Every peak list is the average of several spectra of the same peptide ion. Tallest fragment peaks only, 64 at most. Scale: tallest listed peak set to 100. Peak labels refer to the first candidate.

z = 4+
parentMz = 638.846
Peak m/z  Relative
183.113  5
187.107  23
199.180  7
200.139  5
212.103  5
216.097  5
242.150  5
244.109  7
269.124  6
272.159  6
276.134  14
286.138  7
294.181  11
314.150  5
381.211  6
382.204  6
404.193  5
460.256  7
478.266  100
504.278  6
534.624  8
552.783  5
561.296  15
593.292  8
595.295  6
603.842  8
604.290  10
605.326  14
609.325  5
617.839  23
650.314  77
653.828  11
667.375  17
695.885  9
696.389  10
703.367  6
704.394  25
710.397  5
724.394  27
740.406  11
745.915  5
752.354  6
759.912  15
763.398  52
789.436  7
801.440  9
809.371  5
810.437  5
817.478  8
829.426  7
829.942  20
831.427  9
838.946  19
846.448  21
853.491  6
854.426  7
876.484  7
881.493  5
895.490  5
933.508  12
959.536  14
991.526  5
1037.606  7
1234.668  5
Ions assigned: y2 (294.18), y3 (381.21), y4 (478.27), y5 (593.29), y6 (650.31), y7 (763.40), y7^2+ (382.20), y8 (876.48), y9 (933.51), b2 (276.13), b3 (404.19), b7 (854.43), b10^2+ (561.30), b11 (1234.67), b11^2+ (617.84), b12^2+ (667.38), b13^2+ (695.89), b14^2+ (724.39), b15^2+ (759.91), b16^2+ (810.44), b17^2+ (838.95), b18^2+ (895.49), y4-H2O (460.26), b10-NH3^2+ (552.78), b11-NH3^2+ (609.33), b17-H2O^2+ (829.94), int. TGL (272.16), int. IGD (286.14), b13^2+ isotope (696.39)
Match: FQQAGH[+57.0215]KPVALVGGATGLIGDPSFK [80%]; or FQQAGHK[+57.0215]PVALVGGATGLIGDPSFK [15%]
Positional isomers that this scan does not fully resolve.
Source protein: Tyrosine--tRNA ligase (tyrS, P0AGJ9); Taxon: Escherichia coli

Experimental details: Origin (species): Escherichia coli. Fragmented by HCD.